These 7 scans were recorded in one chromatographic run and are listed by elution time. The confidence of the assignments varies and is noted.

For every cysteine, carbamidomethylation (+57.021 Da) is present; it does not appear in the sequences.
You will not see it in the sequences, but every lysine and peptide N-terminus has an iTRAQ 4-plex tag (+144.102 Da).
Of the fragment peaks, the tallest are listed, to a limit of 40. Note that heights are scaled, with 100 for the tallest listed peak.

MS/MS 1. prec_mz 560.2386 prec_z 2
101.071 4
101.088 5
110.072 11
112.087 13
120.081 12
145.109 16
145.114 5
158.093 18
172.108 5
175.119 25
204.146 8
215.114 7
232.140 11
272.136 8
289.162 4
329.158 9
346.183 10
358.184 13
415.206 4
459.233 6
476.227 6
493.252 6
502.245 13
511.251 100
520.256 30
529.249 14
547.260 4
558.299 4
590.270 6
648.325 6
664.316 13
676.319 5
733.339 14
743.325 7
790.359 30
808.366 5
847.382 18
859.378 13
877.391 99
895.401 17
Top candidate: SGS(+79.97)GNFGGGR
Match confidence: 75%
Next best: S(+79.97)GSGNFGGGR 20%
Measured neutral mass: 1118.463 Da
Marked peaks under the best match: immonium R-NH3 112.087, immonium F 120.081, cleaved tag 145.109, y_1-NH3 158.093, y_1 175.119, a_1 204.146, y_2-NH3 215.114, b_1 232.140, y_3-NH3 272.136, b_2 289.162, y_4-NH3 329.158, y_4 346.183, b_3-H3PO4 358.184, b_4-H3PO4 415.206, y_5-NH3 476.227, y_5 493.252, p-H3PO4²⁺ 511.251, b_5-H3PO4 529.249, y_6-NH3 590.270, y_7 664.316, b_6-H3PO4 676.319, b_7-H3PO4 733.339, b_8-H3PO4 790.359, b_9-H3PO4 847.382

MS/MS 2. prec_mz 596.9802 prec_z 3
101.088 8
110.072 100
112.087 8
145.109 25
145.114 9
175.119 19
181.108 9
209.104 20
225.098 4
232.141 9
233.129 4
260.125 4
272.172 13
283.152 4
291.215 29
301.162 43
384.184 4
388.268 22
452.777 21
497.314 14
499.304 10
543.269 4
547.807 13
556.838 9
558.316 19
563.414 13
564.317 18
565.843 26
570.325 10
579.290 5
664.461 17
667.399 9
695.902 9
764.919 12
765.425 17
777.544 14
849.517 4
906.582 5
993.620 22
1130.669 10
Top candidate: SS(+79.97)PYHSELTKK
Match confidence: 98%
Calculated mass: 1787.9184 Da; Source protein: Protein SREK1IP1 (Srek1ip1, Q4V9W2); Position in protein: 143-153; Measured neutral mass: 1787.919 Da
Marked peaks: immonium H 110.072, cleaved tag 145.109, internal HS 225.098, b_1 232.141, y_1 291.215, b_2-H3PO4 301.162, y_6²⁺ 497.314, y_7-H2O²⁺ 556.838, y_2 563.414, p-H3PO4³⁺ 564.317, y_7²⁺ 565.843, y_3 664.461, y_9²⁺ 695.902, y_4 777.544, y_5 906.582, y_6 993.620, y_7 1130.669

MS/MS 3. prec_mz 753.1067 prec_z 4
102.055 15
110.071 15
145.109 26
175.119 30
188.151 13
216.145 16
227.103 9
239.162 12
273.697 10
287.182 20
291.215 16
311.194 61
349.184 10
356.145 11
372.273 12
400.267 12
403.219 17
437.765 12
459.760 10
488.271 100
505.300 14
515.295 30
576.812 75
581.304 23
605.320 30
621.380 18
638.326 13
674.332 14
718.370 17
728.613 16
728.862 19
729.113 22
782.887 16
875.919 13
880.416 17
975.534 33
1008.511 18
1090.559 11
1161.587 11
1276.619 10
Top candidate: AAIDKSYDGPEEADADGLS(+79.97)DKSSR
Match confidence: 99%
Calculated mass: 3008.3977 Da; Source protein: Partitioning defective 3 homolog B (Pard3b, Q9CSB4); Position in protein: 783-806; Measured neutral mass: 3008.398 Da
Marked peaks: immonium E 102.055, cleaved tag 145.109, y_1 175.119, a_1 188.151, b_1 216.145, internal PE 227.103, b_2 287.182, y_4²⁺ 311.194, y_3 349.184, internal PEE 356.145, a_3 372.273, b_3 400.267, y_6-H3PO4²⁺ 403.219, b_6²⁺ 437.765, y_7-H3PO4²⁺ 459.760, y_8-H3PO4²⁺ 488.271, b_4 515.295, b_8²⁺ 576.812, y_10-H3PO4²⁺ 581.304, b_9²⁺ 605.320, y_4 621.380, internal DKSY 638.326, y_12-H3PO4²⁺ 674.332, b_11²⁺ 718.370, p-H3PO4⁴⁺ 728.613, p-H3PO4⁴⁺ M+1 728.862, p-H3PO4⁴⁺ M+2 729.113, b_12²⁺ 782.887, b_14²⁺ 875.919, y_16-H3PO4²⁺ 880.416, y_8-H3PO4 975.534, y_9-H3PO4 1090.559, y_10-H3PO4 1161.587, y_11-H3PO4 1276.619

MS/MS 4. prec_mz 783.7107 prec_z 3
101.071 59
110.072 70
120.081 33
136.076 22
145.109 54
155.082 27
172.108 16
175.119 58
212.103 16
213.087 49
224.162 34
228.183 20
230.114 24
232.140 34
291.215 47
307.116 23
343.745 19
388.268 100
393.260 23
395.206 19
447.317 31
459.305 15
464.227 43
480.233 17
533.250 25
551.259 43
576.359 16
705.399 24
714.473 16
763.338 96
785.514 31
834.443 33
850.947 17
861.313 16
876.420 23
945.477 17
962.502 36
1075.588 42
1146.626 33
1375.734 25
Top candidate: SYSS(+79.97)PDITQALQEEEKR
Match confidence: 50%
Next best: SYS(+79.97)SPDITQALQEEEKR 45%
Source protein: Ubiquitin carboxyl-terminal hydrolase 8 (Usp8, Q80U87); Position in protein: 678-694; Measured neutral mass: 2348.110 Da
Marked peaks under the best match: immonium Q 101.071, immonium Y 136.076, cleaved tag 145.109, y_1 175.119, internal TQ-H2O 212.103, internal PD 213.087, y_2²⁺ 224.162, internal TQ 230.114, b_1 232.140, b_2 395.206, y_2 447.317, b_3-H2O 464.227, b_4-H3PO4 551.259, y_3 576.359, y_4 705.399, b_6-H3PO4 763.338, y_5 834.443, y_13²⁺ 850.947, b_6 861.313, b_7-H3PO4 876.420, y_6-NH3 945.477, y_6 962.502, y_7 1075.588, y_8 1146.626, y_10 1375.734

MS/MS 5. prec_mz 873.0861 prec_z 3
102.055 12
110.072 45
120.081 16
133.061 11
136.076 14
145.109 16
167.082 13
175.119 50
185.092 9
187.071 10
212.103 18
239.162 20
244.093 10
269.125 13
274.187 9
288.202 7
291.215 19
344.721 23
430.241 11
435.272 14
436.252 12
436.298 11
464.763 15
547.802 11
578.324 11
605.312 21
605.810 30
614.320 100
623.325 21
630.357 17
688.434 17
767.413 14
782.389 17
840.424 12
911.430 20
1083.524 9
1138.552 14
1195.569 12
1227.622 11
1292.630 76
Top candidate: RKDS(+79.97)NGPSDPGGGIEMSEFIR
Match confidence: 98%
Calculated mass: 2616.2247 Da; Source protein: Pecanex-like protein 1 (Pcnx1, Q9QYC1); Position in protein: 114-134; Measured neutral mass: 2616.236 Da
Marked peaks: immonium E 102.055, immonium F 120.081, cleaved tag 145.109, internal PS-H2O 167.082, y_1 175.119, internal PS 185.092, internal PGG 212.103, internal NGP 269.125, y_2 288.202, b_3²⁺ 344.721, y_3 435.272, b_5-H3PO4²⁺ 436.252, b_6-H3PO4²⁺ 464.763, b_9-H3PO4²⁺ 614.320, b_3 688.434, y_6 782.389, p-H3PO4³⁺ 840.424, y_7 911.430, y_10 1138.552, y_11 1195.569, b_9-H3PO4 1227.622, y_12 1292.630

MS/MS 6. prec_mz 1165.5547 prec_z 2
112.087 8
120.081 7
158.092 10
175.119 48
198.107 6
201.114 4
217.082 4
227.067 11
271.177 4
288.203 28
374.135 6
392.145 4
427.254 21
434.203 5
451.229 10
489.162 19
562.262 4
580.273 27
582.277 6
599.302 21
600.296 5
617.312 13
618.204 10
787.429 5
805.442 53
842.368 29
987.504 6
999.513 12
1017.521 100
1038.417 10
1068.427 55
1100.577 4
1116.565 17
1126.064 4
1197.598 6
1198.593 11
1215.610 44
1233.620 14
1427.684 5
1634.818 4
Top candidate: RGSGDTS(+79.97)SLIDPDTSLSELR
Match confidence: 35%
Next best: RGSGDT(+79.97)SSLIDPDTSLSELR 30%; RGSGDTSS(+79.97)LIDPDTSLSELR 20%; something unlisted 15%
Source protein: Leucine-rich repeat flightless-interacting protein 2 (Lrrfip2, Q91WK0); Position in protein: 109-128; Measured neutral mass: 2329.095 Da
Marked peaks under the best match: immonium R-NH3 112.087, y_1-NH3 158.092, y_1 175.119, internal DT 217.082, y_2-NH3 271.177, y_2 288.203, b_3-H2O 427.254, b_5-H2O 599.302, b_5 617.312, y_7-H2O 787.429, y_7 805.442, b_9-H3PO4 987.504, y_9-H2O 999.513, y_9 1017.521, b_10-H3PO4 1100.577, p-H3PO4²⁺ 1116.565, b_11-H3PO4 1215.610, b_13-H3PO4 1427.684

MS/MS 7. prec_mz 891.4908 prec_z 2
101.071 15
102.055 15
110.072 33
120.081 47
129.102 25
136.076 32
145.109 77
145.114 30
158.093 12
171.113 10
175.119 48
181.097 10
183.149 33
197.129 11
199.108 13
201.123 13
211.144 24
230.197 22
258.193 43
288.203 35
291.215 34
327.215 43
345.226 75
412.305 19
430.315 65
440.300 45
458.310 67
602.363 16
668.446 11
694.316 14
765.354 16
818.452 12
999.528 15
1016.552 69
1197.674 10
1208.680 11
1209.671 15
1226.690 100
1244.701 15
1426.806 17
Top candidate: ISLPLPTFS(+79.97)SLNLR
Match confidence: 90%
Next best: ISLPLPTFSS(+79.97)LNLR 5%
Calculated mass: 1780.9610 Da; Source protein: Vimentin (Vim, P20152); Position in protein: 411-424; Measured neutral mass: 1780.967 Da
Marked peaks under the best match: immonium F 120.081, cleaved tag 145.109, y_1-NH3 158.093, internal PT-CO 171.113, y_1 175.119, internal PT-H2O 181.097, internal LP-CO 183.149, internal PT 199.108, internal SL 201.123, internal LP 211.144, a_1 230.197, b_1 258.193, y_2 288.203, b_2-H2O 327.215, b_2 345.226, a_3 430.315, b_3-H2O 440.300, b_3 458.310, y_5 602.363, b_5 668.446, y_7-H3PO4 818.452, y_9-H3PO4 1016.552, y_11-H3PO4 1226.690, y_13-H3PO4 1426.806

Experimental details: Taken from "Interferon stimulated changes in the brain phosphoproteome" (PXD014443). Source species: Mus musculus. The peptides result from digestion with trypsin. Measured on Q Exactive.